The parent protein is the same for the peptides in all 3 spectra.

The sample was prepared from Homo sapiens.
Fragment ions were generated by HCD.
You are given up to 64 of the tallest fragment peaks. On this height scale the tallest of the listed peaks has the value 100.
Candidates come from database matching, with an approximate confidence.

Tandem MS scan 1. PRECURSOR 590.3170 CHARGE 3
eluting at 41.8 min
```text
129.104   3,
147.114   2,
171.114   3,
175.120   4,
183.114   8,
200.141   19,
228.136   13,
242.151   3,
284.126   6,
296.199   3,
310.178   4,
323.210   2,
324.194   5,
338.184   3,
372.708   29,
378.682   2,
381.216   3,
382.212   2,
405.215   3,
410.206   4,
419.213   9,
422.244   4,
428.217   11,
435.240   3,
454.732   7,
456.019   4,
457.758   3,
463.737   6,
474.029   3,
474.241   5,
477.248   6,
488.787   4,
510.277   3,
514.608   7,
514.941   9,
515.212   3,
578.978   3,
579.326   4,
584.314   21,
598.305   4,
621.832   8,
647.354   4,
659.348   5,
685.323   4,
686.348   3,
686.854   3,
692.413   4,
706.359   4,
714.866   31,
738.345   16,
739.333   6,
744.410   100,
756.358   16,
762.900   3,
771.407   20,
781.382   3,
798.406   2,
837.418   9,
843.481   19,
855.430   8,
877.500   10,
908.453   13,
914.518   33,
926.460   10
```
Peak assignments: 147.114 = y1 +K, 310.178 = y2 +Y, 647.354 = y5 +SHL, 744.410 = y6 +P, 372.708 = y6++, 843.481 = y7 +V, 422.244 = y7++, 914.518 = y8 +A, 457.758 = y8++, 621.832 = y11++ +DNV, 686.348 = y12++ +E, 714.866 = y13++ +G, 771.407 = y14++ +I, 514.608 = y14+++, 228.136 = b2 +QV, 756.358 = b7, 855.430 = b8 +V, 926.460 = b9 +A, 129.104 = y1-H2O, 706.359 = y13-NH3++, 762.900 = y14-NH3++, 323.210 = b3-H2O, 324.194 = b3-NH3, 381.216 = b4-NH3, 738.345 = b7-H2O, 739.333 = b7-NH3, 837.418 = b8-H2O, 908.453 = b9-H2O, 200.141 = a2, 584.314 = prec-H2O+++, 171.114 = internal-IG, 338.184 = internal-SHL, 435.240 = internal-PSHL, 598.305 = internal-PSHLY, 514.941 = y14+++ 13C, 686.854 = y12++ 13C
Matches:
  QVIGEDNVAVPSHLYK [0.99]

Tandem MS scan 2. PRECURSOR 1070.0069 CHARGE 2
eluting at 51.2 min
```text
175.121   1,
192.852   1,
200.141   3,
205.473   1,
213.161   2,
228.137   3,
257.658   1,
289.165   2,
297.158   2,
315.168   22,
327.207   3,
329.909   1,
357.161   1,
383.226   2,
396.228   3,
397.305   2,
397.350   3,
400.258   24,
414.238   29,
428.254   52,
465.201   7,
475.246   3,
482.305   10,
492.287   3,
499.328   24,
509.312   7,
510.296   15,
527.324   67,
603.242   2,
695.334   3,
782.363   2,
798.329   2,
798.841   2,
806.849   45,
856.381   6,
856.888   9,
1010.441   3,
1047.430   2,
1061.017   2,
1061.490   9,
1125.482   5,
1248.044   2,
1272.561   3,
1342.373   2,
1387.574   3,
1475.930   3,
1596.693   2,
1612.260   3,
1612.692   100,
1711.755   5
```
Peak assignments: 175.121 = y1 +R, 289.165 = y2 +N, 475.246 = y3 +W, 695.334 = y5 +GY, 782.363 = y6 +S, 1010.441 = y8 +NN, 1125.482 = y9 +D, 1272.561 = y10 +F, 1387.574 = y11 +D, 1612.692 = y13 +PQ, 806.849 = y13++, 1711.755 = y14 +V, 856.381 = y14++, 315.168 = b3 +LSN, 428.254 = b4 +I, 527.324 = b5 +V, 798.329 = y13-NH3++, 297.158 = b3-H2O, 509.312 = b5-H2O, 510.296 = b5-NH3, 400.258 = a4, 499.328 = a5, 1061.490 = prec-NH3++, 200.141 = internal-NI-CO, 213.161 = internal-IV, 228.137 = internal-NI, 327.207 = internal-NIV, 414.238 = internal-SNIV, 603.242 = internal-PQDFD, 856.888 = y14++ 13C
Matches:
  LSNIVPQDFDNNSGYWNR [0.99]

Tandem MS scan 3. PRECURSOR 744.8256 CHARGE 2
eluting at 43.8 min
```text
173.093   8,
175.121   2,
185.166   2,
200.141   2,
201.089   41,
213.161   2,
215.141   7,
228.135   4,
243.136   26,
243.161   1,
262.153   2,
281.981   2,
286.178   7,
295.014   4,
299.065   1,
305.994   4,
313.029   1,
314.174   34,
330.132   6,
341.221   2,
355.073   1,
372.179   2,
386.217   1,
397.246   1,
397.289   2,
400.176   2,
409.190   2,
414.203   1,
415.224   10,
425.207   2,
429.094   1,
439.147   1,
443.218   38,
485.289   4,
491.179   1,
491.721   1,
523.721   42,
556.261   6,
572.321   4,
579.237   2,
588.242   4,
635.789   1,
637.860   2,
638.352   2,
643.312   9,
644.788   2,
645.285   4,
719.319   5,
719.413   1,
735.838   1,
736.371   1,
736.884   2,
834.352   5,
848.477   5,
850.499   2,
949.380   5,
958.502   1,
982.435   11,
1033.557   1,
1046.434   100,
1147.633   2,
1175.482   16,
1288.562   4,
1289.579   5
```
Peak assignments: 175.121 = y1 +R, 262.153 = y2 +S, 409.190 = y3 +M[+15.9949], 556.261 = y4 +F, 719.319 = y5 +Y, 834.352 = y6 +D, 949.380 = y7 +D, 1046.434 = y8 +P, 523.721 = y8++, 1175.482 = y9 +E, 588.242 = y9++, 1288.562 = y10 +I, 644.788 = y10++, 201.089 = b2 +AE, 314.174 = b3 +I, 443.218 = b4 +E, 982.435 = y8-CH4SO, 491.721 = y8-CH4SO++, 579.237 = y9-H2O++, 425.207 = b4-H2O, 173.093 = a2, 286.178 = a3, 415.224 = a4, 215.141 = internal-EI-CO, 243.136 = internal-EI, 372.179 = internal-EIE, 491.179 = internal-PDDY
Matches:
  AEIEPDDYFM[+15.9949]SR [0.99]

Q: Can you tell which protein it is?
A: Nuclease EXOG, mitochondrial (EXOG, Q9Y2C4).

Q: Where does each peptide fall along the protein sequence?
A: LSNIVPQDFDNNSGYWNR (160-177), QVIGEDNVAVPSHLYK (215-230), AEIEPDDYFMSR (335-346).

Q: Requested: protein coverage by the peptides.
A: 46 of 368 residues (12%).